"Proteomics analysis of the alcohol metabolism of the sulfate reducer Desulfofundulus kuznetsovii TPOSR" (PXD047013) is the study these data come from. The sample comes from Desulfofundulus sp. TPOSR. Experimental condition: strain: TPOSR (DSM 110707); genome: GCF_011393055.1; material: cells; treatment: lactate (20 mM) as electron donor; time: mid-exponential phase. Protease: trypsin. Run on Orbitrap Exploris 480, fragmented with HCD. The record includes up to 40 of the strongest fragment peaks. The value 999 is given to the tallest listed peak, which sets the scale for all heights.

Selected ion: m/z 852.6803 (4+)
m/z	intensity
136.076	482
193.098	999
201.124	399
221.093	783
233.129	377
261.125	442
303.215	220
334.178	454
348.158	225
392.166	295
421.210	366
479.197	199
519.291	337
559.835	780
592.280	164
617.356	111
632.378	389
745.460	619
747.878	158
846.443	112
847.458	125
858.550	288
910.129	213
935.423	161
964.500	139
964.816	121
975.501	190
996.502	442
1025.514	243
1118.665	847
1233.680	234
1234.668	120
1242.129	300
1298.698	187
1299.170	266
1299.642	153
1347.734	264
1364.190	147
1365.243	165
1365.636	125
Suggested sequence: unidentified